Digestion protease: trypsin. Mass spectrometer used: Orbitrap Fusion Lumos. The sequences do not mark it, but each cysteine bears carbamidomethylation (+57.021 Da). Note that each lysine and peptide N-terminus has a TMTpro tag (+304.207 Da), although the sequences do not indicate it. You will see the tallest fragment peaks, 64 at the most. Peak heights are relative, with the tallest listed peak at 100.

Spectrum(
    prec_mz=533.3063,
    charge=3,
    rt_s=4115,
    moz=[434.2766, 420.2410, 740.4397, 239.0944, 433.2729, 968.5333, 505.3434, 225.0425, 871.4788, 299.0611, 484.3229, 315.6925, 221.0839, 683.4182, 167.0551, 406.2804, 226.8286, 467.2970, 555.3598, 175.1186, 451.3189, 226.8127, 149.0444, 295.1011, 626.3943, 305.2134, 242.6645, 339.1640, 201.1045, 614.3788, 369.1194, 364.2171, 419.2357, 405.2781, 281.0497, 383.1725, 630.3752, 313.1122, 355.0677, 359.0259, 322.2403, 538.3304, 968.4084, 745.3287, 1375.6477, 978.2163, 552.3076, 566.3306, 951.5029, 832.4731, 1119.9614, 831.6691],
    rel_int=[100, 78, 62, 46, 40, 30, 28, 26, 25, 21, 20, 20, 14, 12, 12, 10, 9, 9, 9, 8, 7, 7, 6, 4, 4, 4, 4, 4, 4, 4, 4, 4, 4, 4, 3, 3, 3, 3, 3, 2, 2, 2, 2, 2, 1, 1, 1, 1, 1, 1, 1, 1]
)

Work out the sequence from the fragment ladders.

Precursor m/z = 533.3063, charge = 3+, neutral mass = 1596.897 Da.

y-ion ladder, read starting at the C-terminus, from H2O plus a proton (19.018):
y1 175.1186: +156.1008 = R
y? 484.3229: +309.2043 = an open gap
y? 555.3598: +71.0369 = A
y? 626.3943: +71.0345 = A
y? 683.4182: +57.0239 = G
y? 740.4397: +57.0215 = G
y? 871.4788: +131.0391 = M
y? 968.5333: +97.0545 = P
Interval from the last y ion to the full peptide (MH+): 629.37 = an open gap

The b-ion series, read from the N-terminus, with a start of 1.007 (one proton):
b1 420.2410: +419.2337 = D with the terminal +304.21
b3 630.3752: +210.1342 = a gap that may be L/I + P (this step gives no order)

Partial sequence: D{210.1342}PMGGAA{309.2043}R.

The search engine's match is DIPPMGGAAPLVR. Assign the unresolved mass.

210.1342 = IP (calculated 210.137)
309.2043 = PLV (calculated 309.205)
The whole peptide comes to 1596.898 Da, against 1596.897 measured.

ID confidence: near certain, 99%
Assignments: 175.1186 y1 | 242.6645 y4++ | 305.2134 intact tag | 383.1725 int(PPMG) | 420.2410 b1 | 467.2970 y4-NH3 | 484.3229 y4 | 538.3304 y5-NH3 | 555.3598 y5 | 626.3943 y6 | 630.3752 b3 | 683.4182 y7 | 740.4397 y8 | 871.4788 y9 | 951.5029 y10-NH3 | 968.5333 y10